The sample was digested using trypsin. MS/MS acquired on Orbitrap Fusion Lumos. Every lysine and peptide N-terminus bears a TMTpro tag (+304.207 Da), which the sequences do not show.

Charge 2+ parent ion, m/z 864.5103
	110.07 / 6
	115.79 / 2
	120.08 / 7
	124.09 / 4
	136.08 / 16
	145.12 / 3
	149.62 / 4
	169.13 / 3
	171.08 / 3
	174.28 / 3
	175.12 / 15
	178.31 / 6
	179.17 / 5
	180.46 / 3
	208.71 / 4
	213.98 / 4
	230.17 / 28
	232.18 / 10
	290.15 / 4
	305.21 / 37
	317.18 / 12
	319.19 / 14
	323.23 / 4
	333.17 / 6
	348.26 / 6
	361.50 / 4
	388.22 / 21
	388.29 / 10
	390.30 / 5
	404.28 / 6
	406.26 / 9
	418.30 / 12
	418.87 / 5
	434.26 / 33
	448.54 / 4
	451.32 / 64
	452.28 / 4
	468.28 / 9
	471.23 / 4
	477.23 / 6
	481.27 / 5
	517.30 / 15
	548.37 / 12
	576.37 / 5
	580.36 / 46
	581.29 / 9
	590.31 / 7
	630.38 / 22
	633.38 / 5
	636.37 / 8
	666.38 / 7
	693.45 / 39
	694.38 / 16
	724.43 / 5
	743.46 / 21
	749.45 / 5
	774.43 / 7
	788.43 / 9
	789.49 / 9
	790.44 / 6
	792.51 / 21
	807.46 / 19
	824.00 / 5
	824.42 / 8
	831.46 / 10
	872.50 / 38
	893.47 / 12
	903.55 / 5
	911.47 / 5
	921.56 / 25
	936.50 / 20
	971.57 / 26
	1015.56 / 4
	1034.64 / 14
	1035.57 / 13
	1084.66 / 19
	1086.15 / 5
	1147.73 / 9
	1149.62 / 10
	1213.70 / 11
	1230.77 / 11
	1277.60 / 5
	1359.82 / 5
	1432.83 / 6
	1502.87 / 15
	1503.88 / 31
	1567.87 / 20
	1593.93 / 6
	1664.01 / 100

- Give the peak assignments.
  y1 at 451.32, y2 at 580.36, y3 at 693.45, y4 at 792.51, y5 at 921.56, y6 at 1034.64, y7 at 1147.73, b1 at 434.26, b2 at 581.29, b3 at 694.38, b4 at 807.46, b5 at 936.50, b6 at 1035.57, y5-H2O at 903.55, y8-CH4SO at 1230.77, b2-CH4SO at 517.30, b3-CH4SO at 630.38, b4-CH4SO at 743.46, b5-CH4SO at 872.50, b6-CH4SO at 971.57, b7-CH4SO at 1084.66, b8-CH4SO at 1213.70, a1 at 406.26, a3 at 666.38, tag ion at 305.21

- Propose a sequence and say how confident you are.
  EM(+15.99)LIEVIEK (99%)